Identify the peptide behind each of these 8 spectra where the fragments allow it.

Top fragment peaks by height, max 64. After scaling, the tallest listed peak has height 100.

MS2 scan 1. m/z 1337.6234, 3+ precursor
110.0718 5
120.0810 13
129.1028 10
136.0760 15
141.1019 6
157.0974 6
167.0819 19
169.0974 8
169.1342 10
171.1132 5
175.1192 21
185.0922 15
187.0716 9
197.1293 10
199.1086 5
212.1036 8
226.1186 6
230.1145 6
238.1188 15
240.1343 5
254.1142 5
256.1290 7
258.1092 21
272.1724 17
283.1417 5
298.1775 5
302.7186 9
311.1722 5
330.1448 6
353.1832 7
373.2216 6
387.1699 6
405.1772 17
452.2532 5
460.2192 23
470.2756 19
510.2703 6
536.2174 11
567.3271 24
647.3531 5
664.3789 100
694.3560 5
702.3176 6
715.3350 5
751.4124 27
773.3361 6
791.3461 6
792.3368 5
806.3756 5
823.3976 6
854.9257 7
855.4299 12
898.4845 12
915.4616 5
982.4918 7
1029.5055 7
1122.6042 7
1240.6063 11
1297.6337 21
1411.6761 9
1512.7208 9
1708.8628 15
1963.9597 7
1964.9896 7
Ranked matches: unidentified
Neutral mass: 4009.848 Da

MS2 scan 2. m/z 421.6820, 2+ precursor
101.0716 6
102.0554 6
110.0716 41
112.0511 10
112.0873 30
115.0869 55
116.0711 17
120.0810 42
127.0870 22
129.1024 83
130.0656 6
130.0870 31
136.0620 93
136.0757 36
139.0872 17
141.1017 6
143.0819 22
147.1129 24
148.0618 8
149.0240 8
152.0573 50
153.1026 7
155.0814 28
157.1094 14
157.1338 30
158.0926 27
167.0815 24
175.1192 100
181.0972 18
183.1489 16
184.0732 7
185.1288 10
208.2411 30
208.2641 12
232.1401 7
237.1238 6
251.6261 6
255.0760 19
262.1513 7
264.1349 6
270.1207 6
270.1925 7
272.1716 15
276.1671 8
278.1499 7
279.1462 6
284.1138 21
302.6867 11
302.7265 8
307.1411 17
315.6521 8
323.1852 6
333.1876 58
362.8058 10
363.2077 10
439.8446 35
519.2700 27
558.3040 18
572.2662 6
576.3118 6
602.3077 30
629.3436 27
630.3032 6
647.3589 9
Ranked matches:
#1 AAT[Phospho]WGTR (confidence 99%)
Monoisotopic mass: 841.3484 Da
Bonds covered: 5 of 6
Neutral mass: 841.349 Da
Order not shown by the fragments: none
Fragment ions: 112.0873 [Imm-R-NH3] | 115.0869 [a2] | 143.0819 [b2] | 157.1094 [y1-H2O] | 158.0926 [y1-NH3] | 175.1192 [y1] | 251.6261 [y4-NH3(2+)] | 276.1671 [y2] | 333.1876 [y3] | 519.2700 [y4] | 602.3077 [y5-H3PO4]

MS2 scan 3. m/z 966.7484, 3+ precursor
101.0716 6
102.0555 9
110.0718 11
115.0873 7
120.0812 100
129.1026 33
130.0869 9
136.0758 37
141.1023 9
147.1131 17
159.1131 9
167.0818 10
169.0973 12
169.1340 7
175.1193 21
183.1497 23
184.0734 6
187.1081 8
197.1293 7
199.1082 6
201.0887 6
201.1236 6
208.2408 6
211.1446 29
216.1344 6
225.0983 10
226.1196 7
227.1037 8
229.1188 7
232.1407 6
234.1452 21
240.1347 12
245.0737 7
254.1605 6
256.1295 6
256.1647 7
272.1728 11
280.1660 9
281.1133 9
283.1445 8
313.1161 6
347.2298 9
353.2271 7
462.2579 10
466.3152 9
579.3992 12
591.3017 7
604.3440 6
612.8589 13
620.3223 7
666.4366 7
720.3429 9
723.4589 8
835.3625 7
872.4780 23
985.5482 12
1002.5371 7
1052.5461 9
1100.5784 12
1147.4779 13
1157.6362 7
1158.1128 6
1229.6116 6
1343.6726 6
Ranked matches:
#1 RPVLLSGFDDENFYDS[Phospho]QDEEDLSK (confidence 95%)
Monoisotopic mass: 2897.2280 Da
Bonds covered: 17 of 23
Neutral mass: 2897.223 Da
Order not shown by the fragments: R1-P2, F8-D9, F13-Q17
Fragment ions: 101.0716 [Imm-Q] | 102.0555 [Imm-E] | 120.0812 [Imm-F] | 129.1026 [y1-H2O] | 130.0869 [y1-NH3] | 136.0758 [Imm-Y] | 147.1131 [y1] | 169.1340 [PV-CO internal] | 197.1293 [PV internal] | 201.1236 [LS internal] | 216.1344 [y2-H2O] | 229.1188 [DL internal] | 234.1452 [y2] | 245.0737 [DE internal] | 254.1605 [b2] | 347.2298 [y3] | 353.2271 [b3] | 462.2579 [y4] | 466.3152 [b4] | 579.3992 [b5] | 591.3017 [y5] | 666.4366 [b6] | 720.3429 [y6] | 723.4589 [b7] | 835.3625 [y7] | 985.5482 [b9] | 1100.5784 [b10] | 1147.4779 [y10-H3PO4] | 1229.6116 [b11] | 1343.6726 [b12]

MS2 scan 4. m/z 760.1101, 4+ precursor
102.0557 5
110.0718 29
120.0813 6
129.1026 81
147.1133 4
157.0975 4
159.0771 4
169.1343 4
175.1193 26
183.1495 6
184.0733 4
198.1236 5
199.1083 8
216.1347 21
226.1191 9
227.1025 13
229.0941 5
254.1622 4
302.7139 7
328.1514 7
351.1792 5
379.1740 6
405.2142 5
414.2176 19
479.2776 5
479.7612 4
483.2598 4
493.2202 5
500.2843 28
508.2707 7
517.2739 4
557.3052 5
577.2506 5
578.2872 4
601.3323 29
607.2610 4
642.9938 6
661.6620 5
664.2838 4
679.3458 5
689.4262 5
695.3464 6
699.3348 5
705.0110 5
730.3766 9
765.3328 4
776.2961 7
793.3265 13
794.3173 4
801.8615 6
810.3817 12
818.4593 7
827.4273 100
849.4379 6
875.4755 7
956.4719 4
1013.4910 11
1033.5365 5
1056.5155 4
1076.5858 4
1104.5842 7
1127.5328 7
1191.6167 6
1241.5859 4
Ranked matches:
#1 GVS[Phospho]PRPIEGTGASKPSGHNNGEPETPVER as its M+1 isotope (confidence 99%)
Monoisotopic mass: 3035.4098 Da
Bonds covered: 12 of 28
Neutral mass: 3036.411 Da (M+1 peak)
Order not shown by the fragments: G1-V2, S3-R5, P6-K14, P15-H18, P26-E28
Fragment ions: 102.0557 [Imm-E] | 110.0718 [Imm-H] | 129.1026 [a2] | 157.0975 [b2] | 159.0771 [GT internal] | 175.1193 [y1] | 198.1236 [SK-H2O internal] | 199.1083 [TP internal] | 216.1347 [SK internal] | 226.1191 [b3-H3PO4] | 227.1025 [EP internal] | 229.0941 [NN internal] | 254.1622 [PR internal] | 328.1514 [PET internal] | 379.1740 [PSGH internal] | 405.2142 [y7-H2O(2+)] | 414.2176 [y7(2+)] | 479.2776 [b5-H3PO4] | 483.2598 [y4-NH3] | 493.2202 [PSGHN internal] | 500.2843 [y4] | 517.2739 [b11-H3PO4(2+)] | 577.2506 [b5] | 601.3323 [y5] | 607.2610 [PSGHNN internal] | 730.3766 [y6] | 801.8615 [y15-NH3(2+)] | 810.3817 [y15(2+)] | 818.4593 [b8-H3PO4] | 827.4273 [y7] | 849.4379 [b18-H3PO4(2+)] | 875.4755 [b9-H3PO4] | 956.4719 [y8] | 1013.4910 [y9] | 1033.5365 [b11-H3PO4] | 1104.5842 [b12-H3PO4] | 1127.5328 [y10] | 1191.6167 [b13-H3PO4] | 1241.5859 [y11]

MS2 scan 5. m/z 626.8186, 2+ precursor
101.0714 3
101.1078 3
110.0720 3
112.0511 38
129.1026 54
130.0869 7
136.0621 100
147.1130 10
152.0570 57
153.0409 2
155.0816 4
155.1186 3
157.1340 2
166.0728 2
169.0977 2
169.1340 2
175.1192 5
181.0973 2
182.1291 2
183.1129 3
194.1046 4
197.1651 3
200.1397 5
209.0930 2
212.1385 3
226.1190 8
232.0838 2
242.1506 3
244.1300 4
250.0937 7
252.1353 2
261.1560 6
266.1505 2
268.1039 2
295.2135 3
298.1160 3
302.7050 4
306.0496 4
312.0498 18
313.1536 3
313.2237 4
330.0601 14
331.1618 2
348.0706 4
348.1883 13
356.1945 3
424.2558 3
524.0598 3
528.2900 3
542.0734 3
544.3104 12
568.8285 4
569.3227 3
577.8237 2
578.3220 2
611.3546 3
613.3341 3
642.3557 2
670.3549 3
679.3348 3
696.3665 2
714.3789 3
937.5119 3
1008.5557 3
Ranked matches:
#1 KAIQTS[Phospho]PVSNK (confidence 80%)
#2 KAIQT[Phospho]SPVSNK (confidence 15%)
The peaks do not settle the modification site.
Neutral mass: 1251.623 Da
Fragment ions, taking the likeliest candidate: 101.0714 [Imm-Q] | 101.1078 [a1] | 129.1026 [y1-H2O] | 130.0869 [y1-NH3] | 147.1130 [y1] | 182.1291 [b2-H2O] | 183.1129 [b2-NH3] | 200.1397 [b2] | 244.1300 [y2-NH3] | 261.1560 [y2] | 295.2135 [b3-H2O] | 313.2237 [b3] | 331.1618 [y3-NH3] | 348.1883 [y3] | 424.2558 [b4-NH3] | 544.3104 [y5] | 611.3546 [b6-H3PO4] | 613.3341 [y6-H3PO4] | 714.3789 [y7-H3PO4] | 1008.5557 [b10-H3PO4]

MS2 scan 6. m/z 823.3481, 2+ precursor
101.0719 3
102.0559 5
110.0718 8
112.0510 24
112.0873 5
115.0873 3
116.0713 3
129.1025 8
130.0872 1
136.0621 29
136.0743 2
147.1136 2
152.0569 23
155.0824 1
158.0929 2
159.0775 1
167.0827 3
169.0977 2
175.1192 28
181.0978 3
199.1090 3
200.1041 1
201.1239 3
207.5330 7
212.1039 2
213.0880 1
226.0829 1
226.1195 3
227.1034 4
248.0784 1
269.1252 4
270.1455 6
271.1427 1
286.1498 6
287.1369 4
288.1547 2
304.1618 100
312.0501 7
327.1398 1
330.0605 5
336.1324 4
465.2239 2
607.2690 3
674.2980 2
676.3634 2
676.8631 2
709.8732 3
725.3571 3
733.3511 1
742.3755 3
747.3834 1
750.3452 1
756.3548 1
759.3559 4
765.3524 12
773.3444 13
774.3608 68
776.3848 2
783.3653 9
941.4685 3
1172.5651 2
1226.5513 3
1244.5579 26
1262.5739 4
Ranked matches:
#1 LSSMAERPS[Phospho]TSDER (confidence 90%)
Monoisotopic mass: 1644.6815 Da
Bonds covered: 5 of 13
Neutral mass: 1644.682 Da
Order not shown by the fragments: L1-S2, M4-S9, T10-D12
Fragment ions: 102.0559 [Imm-E] | 112.0873 [Imm-R-NH3] | 158.0929 [y1-NH3] | 175.1192 [y1] | 201.1239 [b2] | 270.1455 [b3-H2O] | 286.1498 [y2-H2O] | 287.1369 [y2-NH3] | 288.1547 [b3] | 304.1618 [y2] | 465.2239 [y8-H3PO4(2+)] | 607.2690 [y5] | 674.2980 [y12-H3PO4(2+)] | 773.3444 [y7-H3PO4] | 774.3608 [precursor-H3PO4(2+)] | 1244.5579 [b12-H3PO4]

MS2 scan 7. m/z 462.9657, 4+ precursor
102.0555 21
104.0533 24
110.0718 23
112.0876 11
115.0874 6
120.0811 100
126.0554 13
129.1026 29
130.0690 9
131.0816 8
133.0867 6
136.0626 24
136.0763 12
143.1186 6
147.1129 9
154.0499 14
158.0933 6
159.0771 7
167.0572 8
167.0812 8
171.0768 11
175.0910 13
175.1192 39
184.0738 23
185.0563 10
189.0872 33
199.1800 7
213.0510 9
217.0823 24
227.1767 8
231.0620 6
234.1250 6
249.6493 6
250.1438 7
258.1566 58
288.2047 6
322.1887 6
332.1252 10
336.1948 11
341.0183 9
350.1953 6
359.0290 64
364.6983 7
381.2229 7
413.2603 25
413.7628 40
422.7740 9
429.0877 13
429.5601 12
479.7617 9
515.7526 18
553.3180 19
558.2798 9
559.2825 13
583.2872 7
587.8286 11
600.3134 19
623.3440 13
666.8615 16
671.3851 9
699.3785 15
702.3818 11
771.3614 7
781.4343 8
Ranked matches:
#1 SEMASAS[Phospho]PARPALSHTR (confidence 98%)
Monoisotopic mass: 1847.8349 Da
Bonds covered: 4 of 16
Neutral mass: 1847.834 Da
Order not shown by the fragments: S1-E2, M3-S7, P8-R10, P11-T16
Fragment ions: 102.0555 [Imm-E] | 104.0533 [Imm-M] | 110.0718 [Imm-H] | 112.0876 [Imm-R-NH3] | 130.0690 [y2-NH3(2+)] | 158.0933 [y1-NH3] | 175.1192 [y1] | 189.0872 [a2] | 217.0823 [b2] | 258.1566 [y2-H2O] | 332.1252 [EMA internal] | 553.3180 [y10(2+)] | 587.8286 [y11-H3PO4(2+)] | 623.3440 [y12-H3PO4(2+)] | 666.8615 [y13-H3PO4(2+)] | 702.3818 [y14-H3PO4(2+)] | 781.4343 [y7]

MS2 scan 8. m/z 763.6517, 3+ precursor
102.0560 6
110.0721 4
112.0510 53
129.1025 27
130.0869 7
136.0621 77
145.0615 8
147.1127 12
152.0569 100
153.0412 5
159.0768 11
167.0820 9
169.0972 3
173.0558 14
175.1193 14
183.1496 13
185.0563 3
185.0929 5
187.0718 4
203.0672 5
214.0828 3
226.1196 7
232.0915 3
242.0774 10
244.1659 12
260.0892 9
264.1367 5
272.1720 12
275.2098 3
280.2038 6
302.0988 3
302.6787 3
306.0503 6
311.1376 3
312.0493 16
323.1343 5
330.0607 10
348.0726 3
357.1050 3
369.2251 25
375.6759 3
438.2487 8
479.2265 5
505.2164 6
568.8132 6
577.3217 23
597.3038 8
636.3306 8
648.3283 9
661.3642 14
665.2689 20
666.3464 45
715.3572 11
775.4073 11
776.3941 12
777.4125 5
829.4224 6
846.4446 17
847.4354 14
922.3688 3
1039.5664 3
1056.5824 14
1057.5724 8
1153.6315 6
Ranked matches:
#1 DGSDS[Phospho]PSGSVS[Phospho]PPIANGTNNKK (confidence 40%)
#2 DGSDS[Phospho]PSGS[Phospho]VSPPIANGTNNKK (confidence 10%)
#3 DGSDSPSGS[Phospho]VS[Phospho]PPIANGTNNKK (confidence 10%)
#4 DGSDS[Phospho]PS[Phospho]GSVSPPIANGTNNKK (confidence 10%)
#5 other (confidence 30%)
The peaks do not settle the modification site.
Neutral mass: 2287.933 Da
Fragment ions, taking the likeliest candidate: 129.1025 [y1-H2O] | 130.0869 [y1-NH3] | 145.0615 [a2] | 147.1127 [y1] | 173.0558 [b2] | 232.0915 [a3] | 242.0774 [b3-H2O] | 260.0892 [b3] | 275.2098 [y2] | 302.6787 [y5(2+)] | 357.1050 [b4-H2O] | 568.8132 [y11-NH3(2+)] | 577.3217 [y11(2+)] | 661.3642 [y6] | 775.4073 [y7] | 829.4224 [y8-NH3] | 846.4446 [y8] | 847.4354 [y8 isotope] | 1056.5824 [y10] | 1057.5724 [y10 isotope] | 1153.6315 [y11]

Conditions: Organism of origin: Neurospora crassa. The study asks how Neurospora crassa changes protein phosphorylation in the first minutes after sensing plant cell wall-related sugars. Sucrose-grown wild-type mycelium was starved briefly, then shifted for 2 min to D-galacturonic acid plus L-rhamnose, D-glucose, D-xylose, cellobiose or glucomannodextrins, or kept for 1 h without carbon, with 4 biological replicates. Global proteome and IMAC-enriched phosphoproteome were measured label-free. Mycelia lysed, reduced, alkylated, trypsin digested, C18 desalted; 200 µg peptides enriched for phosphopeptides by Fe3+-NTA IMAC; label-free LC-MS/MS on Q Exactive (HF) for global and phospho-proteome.